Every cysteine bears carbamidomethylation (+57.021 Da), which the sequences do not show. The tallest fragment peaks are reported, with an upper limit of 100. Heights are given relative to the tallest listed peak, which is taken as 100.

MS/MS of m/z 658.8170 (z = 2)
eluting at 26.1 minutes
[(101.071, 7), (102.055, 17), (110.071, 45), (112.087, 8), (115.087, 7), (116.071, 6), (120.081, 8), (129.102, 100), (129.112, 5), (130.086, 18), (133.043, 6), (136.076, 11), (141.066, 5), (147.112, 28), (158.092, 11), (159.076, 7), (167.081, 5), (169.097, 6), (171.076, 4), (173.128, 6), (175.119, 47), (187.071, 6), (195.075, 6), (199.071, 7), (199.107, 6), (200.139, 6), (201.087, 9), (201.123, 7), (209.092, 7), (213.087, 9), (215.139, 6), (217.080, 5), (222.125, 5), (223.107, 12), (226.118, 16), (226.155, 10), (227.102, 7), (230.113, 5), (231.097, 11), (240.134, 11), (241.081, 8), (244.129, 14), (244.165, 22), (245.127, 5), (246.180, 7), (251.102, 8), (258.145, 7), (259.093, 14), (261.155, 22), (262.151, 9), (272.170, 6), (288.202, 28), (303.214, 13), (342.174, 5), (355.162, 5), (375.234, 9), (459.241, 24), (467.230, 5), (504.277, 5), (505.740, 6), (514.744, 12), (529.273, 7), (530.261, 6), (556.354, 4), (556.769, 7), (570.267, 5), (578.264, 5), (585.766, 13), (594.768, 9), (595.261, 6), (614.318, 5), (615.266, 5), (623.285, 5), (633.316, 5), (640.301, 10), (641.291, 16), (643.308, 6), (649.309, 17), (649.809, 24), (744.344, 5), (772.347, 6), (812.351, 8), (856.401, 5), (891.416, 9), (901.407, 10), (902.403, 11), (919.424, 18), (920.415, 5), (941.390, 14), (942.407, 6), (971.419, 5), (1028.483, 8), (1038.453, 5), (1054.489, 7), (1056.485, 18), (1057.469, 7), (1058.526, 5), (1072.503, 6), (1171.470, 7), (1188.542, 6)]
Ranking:
* EEIDREFHNK (almost certain, 99%)
PTMs: none
Molecular formula: C56H85N17O20
Theoretical neutral mass: 1315.6157 Da
Share of listed intensity explained: 41%
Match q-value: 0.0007
Source protein: Protein LSM14 homolog A (LSM14A, Q8ND56)
Protein's organism: Homo sapiens
Order not fixed by the main ion series: I3-R5
Identified fragments: 147.112 (y1), 261.155 (y2), 1058.526 (y8), 259.093 (b2), 643.308 (b5), 772.347 (b6), 919.424 (b7), 1056.485 (b8), 585.766 (b9(2+)), 129.102 (y1-H2O), 130.086 (y1-NH3), 244.129 (y2-NH3), 241.081 (b2-H2O), 901.407 (b7-H2O), 902.403 (b7-NH3), 1038.453 (b8-H2O), 102.055 (a1), 231.097 (a2), 891.416 (a7), 1028.483 (a8), 649.809 (precursor-H2O(2+)), 110.071 (immonium H), 112.087 (immonium R-NH3), 120.081 (immonium F), 129.112 (immonium R)

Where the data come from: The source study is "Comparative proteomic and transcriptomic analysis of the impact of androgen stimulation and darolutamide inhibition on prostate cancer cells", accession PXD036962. This one is from Homo sapiens. Cleaved with trypsin. Instrument used: Q Exactive Plus. Fragmentation used: HCD.